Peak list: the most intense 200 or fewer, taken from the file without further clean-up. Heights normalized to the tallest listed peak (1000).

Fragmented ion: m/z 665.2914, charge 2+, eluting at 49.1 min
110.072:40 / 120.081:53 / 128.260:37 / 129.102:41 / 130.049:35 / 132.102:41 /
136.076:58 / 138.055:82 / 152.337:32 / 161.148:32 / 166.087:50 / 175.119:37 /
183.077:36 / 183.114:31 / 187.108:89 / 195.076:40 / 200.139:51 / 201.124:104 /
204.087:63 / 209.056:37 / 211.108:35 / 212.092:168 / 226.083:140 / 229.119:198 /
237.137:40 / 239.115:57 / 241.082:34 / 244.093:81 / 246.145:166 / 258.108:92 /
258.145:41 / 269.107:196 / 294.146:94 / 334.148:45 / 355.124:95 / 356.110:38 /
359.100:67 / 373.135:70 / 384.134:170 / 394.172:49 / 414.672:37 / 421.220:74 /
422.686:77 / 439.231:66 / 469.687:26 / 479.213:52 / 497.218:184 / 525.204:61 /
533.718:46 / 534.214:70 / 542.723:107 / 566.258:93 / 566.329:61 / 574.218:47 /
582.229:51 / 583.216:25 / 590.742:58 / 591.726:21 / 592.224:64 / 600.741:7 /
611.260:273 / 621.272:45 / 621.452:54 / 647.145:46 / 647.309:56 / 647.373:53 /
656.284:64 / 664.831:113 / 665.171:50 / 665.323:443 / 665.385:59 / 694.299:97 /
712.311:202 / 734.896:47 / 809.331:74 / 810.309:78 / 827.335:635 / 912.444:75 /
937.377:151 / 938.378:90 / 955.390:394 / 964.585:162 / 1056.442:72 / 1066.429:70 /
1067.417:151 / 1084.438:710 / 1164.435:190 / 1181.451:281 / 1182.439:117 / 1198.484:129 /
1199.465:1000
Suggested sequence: MHDLNTDQENL
Confidence: 0.99
Chemical formula: C53H84N16O22S
Theoretical neutral mass: 1328.5667 Da
Error: +1.2 ppm
Bond coverage: 9 of 10
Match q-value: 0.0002
Neutral mass: 1328.568 Da
What each peak is:
m/z 132.102: y1
m/z 246.145: y2
m/z 269.107: b2
m/z 384.134: b3
m/z 497.218: b4
m/z 611.260: b5
m/z 712.311: b6
m/z 827.335: b7
m/z 955.390: b8
m/z 1084.438: b9
m/z 542.723: b9²⁺
m/z 1198.484: b10
m/z 229.119: y2-NH3
m/z 479.213: b4-H2O
m/z 694.299: b6-H2O
m/z 809.331: b7-H2O
m/z 810.309: b7-NH3
m/z 937.377: b8-H2O
m/z 469.687: b8-NH3²⁺
m/z 1066.429: b9-H2O
m/z 1067.417: b9-NH3
m/z 533.718: b9-H2O²⁺
m/z 534.214: b9-NH3²⁺
m/z 1181.451: b10-NH3
m/z 590.742: b10-H2O²⁺
m/z 1056.442: a9
m/z 656.284: precursor-H2O²⁺
m/z 244.093: internal DQ
m/z 258.108: internal QE
m/z 355.124: internal DQE-H2O
m/z 373.135: internal DQE
m/z 110.072: H immonium
m/z 938.378: b8-H2O M+1

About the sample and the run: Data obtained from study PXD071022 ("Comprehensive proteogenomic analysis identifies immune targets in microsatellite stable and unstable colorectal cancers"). The sample was obtained from Homo sapiens. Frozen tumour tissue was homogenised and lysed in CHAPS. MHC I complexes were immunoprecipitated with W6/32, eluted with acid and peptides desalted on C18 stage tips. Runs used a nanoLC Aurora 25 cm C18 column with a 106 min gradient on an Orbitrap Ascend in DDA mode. Sample details: material: primary tumor tissue (colon); clinical group: colorectal adenocarcinoma; extract: HLA class I peptides (W6/32 immunoprecipitation). The peptides went into the measurement without being digested by a protease. Tandem mass spectra were obtained on Orbitrap Ascend.